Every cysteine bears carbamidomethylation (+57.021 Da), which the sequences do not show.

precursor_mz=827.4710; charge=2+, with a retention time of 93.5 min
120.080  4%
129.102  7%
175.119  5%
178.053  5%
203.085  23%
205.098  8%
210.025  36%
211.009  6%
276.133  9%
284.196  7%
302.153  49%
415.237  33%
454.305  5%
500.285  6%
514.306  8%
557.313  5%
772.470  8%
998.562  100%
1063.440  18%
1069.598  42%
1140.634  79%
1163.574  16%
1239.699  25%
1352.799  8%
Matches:
#1 AMVLVAAPEGIEAVRK (good, 90%)
Modifications: none
Elemental formula: C73H128N20O21S
Theoretical neutral mass: 1652.9284 Da
Error: -0.6 ppm
Bond coverage: 7 of 15
Protein: Uracil phosphoribosyltransferase (upp, Q9HVE6)
Observed mass: 1652.927 Da
Fragment annotation:
120.080  4% (unassigned)
129.102  7% (y1-H2O+)
175.119  5% (unassigned)
178.053  5% (unassigned)
203.085  23% (b2+)
205.098  8% (unassigned)
210.025  36% (unassigned)
211.009  6% (unassigned)
276.133  9% (unassigned)
284.196  7% (internal LVA)
302.153  49% (b3+)
415.237  33% (b4+)
454.305  5% (unassigned)
500.285  6% (unassigned)
514.306  8% (b5+)
557.313  5% (unassigned)
772.470  8% (y7+)
998.562  100% (y9+)
1063.440  18% (unassigned)
1069.598  42% (y10+)
1140.634  79% (y11+)
1163.574  16% (unassigned)
1239.699  25% (y12+)
1352.799  8% (y13+)

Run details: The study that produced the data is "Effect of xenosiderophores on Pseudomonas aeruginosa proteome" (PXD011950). The analysed material came from Pseudomonas aeruginosa PAO1. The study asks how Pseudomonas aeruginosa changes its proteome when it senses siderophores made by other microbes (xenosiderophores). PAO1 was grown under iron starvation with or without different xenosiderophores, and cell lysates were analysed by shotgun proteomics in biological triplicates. Conditions of this sample: strain: PAO1; material: cell lysate; medium: iron-starvation medium. The protease here was trypsin. Instrument used: Q Exactive.